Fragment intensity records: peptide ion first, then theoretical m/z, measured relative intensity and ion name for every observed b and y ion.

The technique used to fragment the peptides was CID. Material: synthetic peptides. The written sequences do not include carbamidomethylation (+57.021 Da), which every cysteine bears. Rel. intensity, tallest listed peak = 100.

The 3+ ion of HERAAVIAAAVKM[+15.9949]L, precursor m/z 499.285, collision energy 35
279.137 13 y2
283.146 3 b5 2+
289.173 2 y5 2+
324.691 3 y6 2+
332.680 19 b6 2+
360.210 5 y7 2+
389.222 43 b7 2+
407.232 13 y3
416.752 4 y8 2+
424.741 92 b8 2+
460.259 100 b9 2+
494.247 2 b4
506.301 14 y4
545.312 28 b11 2+
565.284 3 b5
577.338 34 y5
609.359 29 b12 2+
615.374 2 y12 2+
648.375 34 y6
664.353 22 b6
679.895 6 y13 2+
682.877 14 b13 2+
719.412 26 y7
777.437 14 b7
832.496 3 y8
848.474 6 b8
919.511 2 b9
990.548 2 b10
1089.616 5 b11

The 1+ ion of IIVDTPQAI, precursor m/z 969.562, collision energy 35
428.250 79 y4
529.298 9 y5
542.318 8 b5
639.371 2 b6
644.325 6 y6
743.393 11 y7
767.430 14 b7
838.467 100 b8
856.477 13 y8

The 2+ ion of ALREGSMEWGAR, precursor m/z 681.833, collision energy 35
303.178 6 y3
307.666 1 b6 2+
341.230 13 b3
373.187 3 b7 2+
375.174 3 y6 2+
437.708 7 b8 2+
447.200 4 y8 2+
470.272 7 b4
489.257 87 y4
511.722 1 y9 2+
527.294 6 b5
530.748 6 b9 2+
559.258 10 b10 2+
589.772 16 y10 2+
594.777 10 b11 2+
614.326 4 b6
618.299 16 y5
646.314 17 y11 2+
745.366 9 b7
749.340 7 y6
836.372 13 y7
874.409 100 b8
893.393 46 y8
1022.436 55 y9
1060.488 16 b9
1117.510 9 b10
1188.547 22 b11

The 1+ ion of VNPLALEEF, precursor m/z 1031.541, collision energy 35
424.171 2 y3
495.293 9 b5
608.377 27 b6
721.377 2 y6
737.419 48 b7
818.429 63 y7
866.462 100 b8